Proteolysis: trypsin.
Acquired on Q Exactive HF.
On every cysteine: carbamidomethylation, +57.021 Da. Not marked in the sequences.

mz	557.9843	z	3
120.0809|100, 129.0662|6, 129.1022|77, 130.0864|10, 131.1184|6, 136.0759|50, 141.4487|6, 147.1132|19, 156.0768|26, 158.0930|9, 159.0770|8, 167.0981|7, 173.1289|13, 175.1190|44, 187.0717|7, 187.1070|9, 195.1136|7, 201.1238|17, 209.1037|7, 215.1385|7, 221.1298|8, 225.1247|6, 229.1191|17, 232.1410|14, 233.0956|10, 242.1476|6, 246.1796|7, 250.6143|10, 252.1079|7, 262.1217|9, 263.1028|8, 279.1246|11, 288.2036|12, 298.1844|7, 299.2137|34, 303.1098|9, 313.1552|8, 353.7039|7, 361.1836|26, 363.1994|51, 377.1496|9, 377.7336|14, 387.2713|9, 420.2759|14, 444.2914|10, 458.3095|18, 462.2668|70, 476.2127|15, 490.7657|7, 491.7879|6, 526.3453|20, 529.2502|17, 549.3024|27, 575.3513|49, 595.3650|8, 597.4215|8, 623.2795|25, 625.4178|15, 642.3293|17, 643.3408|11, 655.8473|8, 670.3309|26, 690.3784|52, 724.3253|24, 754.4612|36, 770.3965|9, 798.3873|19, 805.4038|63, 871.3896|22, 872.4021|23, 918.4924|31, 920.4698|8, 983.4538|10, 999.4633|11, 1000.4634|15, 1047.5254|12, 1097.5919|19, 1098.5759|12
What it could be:
  KRLQVELDDLVSTR, probability 99%
Calculated monoisotopic mass: 1670.9315 Da | Share of listed intensity explained: 36% | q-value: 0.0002 | Observed mass: 1670.931 Da
Annotated peaks:
- 462.2668: y4
- 805.4038: y7
- 690.3784: y6
- 363.1994: y3
- 575.3513: y5
- 175.1190: y1
- 754.4612: b6
- 918.4924: y8
- 549.3024: b9++
- 526.3453: b4
- 1097.5919: b9
- 625.4178: b5
- 377.7336: b6++
- 1047.5254: y9
- 158.0930: y1-NH3
- 597.4215: a5
- 491.7879: b8++